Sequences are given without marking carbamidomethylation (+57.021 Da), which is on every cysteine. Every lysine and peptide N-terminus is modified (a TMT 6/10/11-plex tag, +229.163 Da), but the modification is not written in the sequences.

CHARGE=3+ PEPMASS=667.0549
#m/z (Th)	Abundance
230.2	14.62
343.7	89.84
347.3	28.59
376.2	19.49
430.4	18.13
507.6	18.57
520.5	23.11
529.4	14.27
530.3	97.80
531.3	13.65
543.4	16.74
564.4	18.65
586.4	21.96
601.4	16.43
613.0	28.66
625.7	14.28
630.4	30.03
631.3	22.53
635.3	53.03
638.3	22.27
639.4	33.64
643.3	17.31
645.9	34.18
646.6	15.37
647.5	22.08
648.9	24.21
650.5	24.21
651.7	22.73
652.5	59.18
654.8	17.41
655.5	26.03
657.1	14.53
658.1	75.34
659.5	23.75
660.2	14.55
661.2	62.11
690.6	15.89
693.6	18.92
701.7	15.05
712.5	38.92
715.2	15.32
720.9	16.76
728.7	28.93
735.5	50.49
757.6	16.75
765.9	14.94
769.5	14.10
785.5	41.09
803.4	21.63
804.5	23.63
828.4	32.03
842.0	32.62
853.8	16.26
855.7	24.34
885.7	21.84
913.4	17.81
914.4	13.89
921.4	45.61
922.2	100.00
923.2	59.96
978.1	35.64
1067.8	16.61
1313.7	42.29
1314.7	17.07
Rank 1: SIINGNWAIDRPGK
Conf.: 99%
PTMs: only the fixed ones | Chemical formula: C84[13C]8H149N23[15N]2O24 | Mass error: +0.6 ppm | Matched intensity: 32% | Cleavages seen: 7 of 13 | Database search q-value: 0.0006 | From protein: Thrombospondin type-1 domain-containing protein 4 (THSD4, Q6ZMP0) | Location: 461-474 | Species: Homo sapiens | Precursor neutral mass: 1998.143 Da | Order not shown by the fragments: I3-G5, W7-D10, P12-G13
Peak assignments: y1 +K at 376.2; y3 +PG at 530.3; y4++ +R at 343.7; y8++ at 586.4; y9++ +N at 643.3; y12++ +ING at 785.5; y13++ +I at 842.0; b2 +SI at 430.4; b6 at 828.4; b10 at 1313.7; b11++ +R at 735.5; b4-H2O at 639.4; b3 or b8++ at 543.4; precursor-H2O+++ at 661.2; y3 M+1 at 531.3; b10 M+1 at 1314.7

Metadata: Taxon: Homo sapiens. The study engineers an Fc-based transport vehicle binding CD98hc (SLC3A2) to carry antibodies across the blood-brain barrier, and characterises its kinetics and biodistribution in knock-in mice and cynomolgus monkeys. These runs are TMT-multiplexed proteomics of isolated brain vessels (capillaries), likely used to profile membrane transporter targets such as CD98hc at the blood-brain barrier. The runs are two TMT sets, each split into 8 high-pH fractions. Digestion was done with trypsin. Note that the data were acquired on Orbitrap Fusion with CID fragmentation. MS2 resolution: low (0.5 m/z tolerance).